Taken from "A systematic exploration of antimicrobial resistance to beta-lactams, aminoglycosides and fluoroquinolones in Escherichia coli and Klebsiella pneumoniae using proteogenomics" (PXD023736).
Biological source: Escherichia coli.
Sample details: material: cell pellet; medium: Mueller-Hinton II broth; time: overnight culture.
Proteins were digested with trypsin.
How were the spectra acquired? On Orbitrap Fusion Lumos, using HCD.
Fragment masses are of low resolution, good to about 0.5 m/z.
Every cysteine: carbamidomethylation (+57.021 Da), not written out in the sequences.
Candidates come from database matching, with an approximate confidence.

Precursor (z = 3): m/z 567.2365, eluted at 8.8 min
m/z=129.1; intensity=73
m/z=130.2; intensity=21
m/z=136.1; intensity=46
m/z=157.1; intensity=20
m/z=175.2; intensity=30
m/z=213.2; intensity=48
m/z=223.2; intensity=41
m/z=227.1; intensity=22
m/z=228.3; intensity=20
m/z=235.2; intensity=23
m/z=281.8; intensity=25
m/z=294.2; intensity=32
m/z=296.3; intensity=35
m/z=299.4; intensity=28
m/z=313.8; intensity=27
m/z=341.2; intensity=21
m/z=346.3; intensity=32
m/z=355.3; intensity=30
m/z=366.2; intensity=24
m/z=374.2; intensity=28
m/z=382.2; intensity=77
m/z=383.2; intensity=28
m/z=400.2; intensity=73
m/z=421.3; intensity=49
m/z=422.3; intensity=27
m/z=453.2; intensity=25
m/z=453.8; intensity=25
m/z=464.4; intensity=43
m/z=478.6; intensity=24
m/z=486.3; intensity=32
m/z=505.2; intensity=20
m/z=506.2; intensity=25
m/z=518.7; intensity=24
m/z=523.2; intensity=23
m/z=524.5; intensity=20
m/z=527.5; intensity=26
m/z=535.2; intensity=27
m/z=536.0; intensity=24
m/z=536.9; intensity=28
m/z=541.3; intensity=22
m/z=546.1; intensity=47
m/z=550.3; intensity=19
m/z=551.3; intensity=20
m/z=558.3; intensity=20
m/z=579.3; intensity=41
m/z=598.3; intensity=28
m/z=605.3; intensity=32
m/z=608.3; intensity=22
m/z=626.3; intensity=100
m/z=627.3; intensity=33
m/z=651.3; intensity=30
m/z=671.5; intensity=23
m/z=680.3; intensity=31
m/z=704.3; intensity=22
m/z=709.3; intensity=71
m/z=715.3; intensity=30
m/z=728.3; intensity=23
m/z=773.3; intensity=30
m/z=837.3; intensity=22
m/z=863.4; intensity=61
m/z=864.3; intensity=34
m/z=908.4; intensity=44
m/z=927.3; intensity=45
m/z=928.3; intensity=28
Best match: ERNPEM[+15.9949]PDYEEM[+15.9949]K, 0.90
Mass error: +0.7 ppm
Source protein: Probable dimethyl sulfoxide reductase chain YnfF (ynfF, P77783)
Residues: 593-605
Taxon: Escherichia coli
Matched peaks:
y1-H2O: 129.1
immonium Y: 136.1
y2: 294.2
b5²⁺: 313.8
b3-H2O: 382.2
b3-H2O isotope: 383.2
b3: 400.2
y7²⁺: 464.4
y12³⁺: 524.5
y4-NH3: 535.2
a5: 598.3
b5-H2O: 608.3
b5: 626.3
b5 isotope: 627.3
y5: 715.3
b6: 773.3
y7: 927.3
y7 isotope: 928.3